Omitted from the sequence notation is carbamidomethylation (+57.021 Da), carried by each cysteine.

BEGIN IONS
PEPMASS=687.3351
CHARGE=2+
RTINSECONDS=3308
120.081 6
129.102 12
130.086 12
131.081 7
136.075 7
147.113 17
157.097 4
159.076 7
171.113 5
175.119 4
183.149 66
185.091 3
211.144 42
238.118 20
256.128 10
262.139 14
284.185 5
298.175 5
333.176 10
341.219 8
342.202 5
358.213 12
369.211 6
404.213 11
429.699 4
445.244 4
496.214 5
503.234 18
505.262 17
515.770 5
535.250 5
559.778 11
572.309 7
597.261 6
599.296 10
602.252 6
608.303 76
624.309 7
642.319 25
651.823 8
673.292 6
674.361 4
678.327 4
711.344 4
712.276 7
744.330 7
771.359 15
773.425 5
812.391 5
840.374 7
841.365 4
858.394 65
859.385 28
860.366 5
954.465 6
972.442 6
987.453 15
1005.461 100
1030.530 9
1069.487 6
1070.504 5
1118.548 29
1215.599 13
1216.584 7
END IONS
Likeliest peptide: ASPLFSQ(deam)HTAADK 0.99
Calculated mass: 1372.6623 Da
Error: -4.8 ppm
Explained intensity: 80%
Cleavages seen: 12 of 12
Taxon: Homo sapiens
Interpreted peaks: 120.08 F immonium, 129.10 y1-H2O, 130.09 y1-NH3, 131.08 a2, 147.11 y1, 157.10 internal SP-CO, 159.08 b2, 183.15 internal PL-CO, 185.09 internal SP, 211.14 internal PL, 238.12 b3-H2O, 256.13 b3, 262.14 y2, 298.18 internal SPL, 333.18 y3, 341.22 a4, 358.21 internal PLF, 369.21 b4, 404.21 y4, 429.70 y8^2+, 445.24 internal SPLF, 503.23 y9^2+, 505.26 y5, 559.78 y10^2+, 599.30 y11-H2O^2+, 608.30 y11^2+, 624.31 y6-H2O, 642.32 y6, 651.82 y12^2+, 678.33 parent-H2O^2+, 711.34 internal PLFSQ(deam)H, 771.36 y7, 841.37 y8-NH3, 858.39 y8, 987.45 y9-H2O, 1005.46 y9, 1118.55 y10, 1215.60 y11

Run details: The biological source of the sample is Homo sapiens. Sample conditions: run type: fraction series; strain: HEK293; material: cells; dose: 250 µg peptide; fraction: 06. Protease: trypsin. Spectra were acquired by HCD fragmentation.